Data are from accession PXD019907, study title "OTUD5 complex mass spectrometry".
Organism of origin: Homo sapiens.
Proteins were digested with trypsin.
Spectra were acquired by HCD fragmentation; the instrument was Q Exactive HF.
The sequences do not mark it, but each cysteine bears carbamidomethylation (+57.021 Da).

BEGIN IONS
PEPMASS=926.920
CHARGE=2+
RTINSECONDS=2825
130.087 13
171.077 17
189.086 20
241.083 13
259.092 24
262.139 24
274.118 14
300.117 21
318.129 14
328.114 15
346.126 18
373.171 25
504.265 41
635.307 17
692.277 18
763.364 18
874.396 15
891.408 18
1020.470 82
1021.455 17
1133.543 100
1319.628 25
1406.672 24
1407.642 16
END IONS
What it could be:
  TSEESWIEQQMLEDK (confidence 0.99)
Intensity explained: 85% | Source protein: OTU domain-containing protein 5 (OTUD5, Q96G74) | Position in protein: 371-385 | Organism: Homo sapiens
Interpreted peaks: 262.14 (y(2)); 504.27 (y(4)); 635.31 (y(5)); 763.36 (y(6)); 1020.47 (y(8)); 1133.54 (y(9)); 1319.63 (y(10)); 189.09 (b(2)); 318.13 (b(3)); 130.09 (y(1)-NH3); 373.17 (y(3)-H2O); 874.40 (y(7)-NH3); 171.08 (b(2)-H2O); 300.12 (b(3)-H2O); 241.08 (internal EE-H2O); 259.09 (internal EE); 274.12 (internal SW); 328.11 (internal SEE-H2O); 346.13 (internal SEE)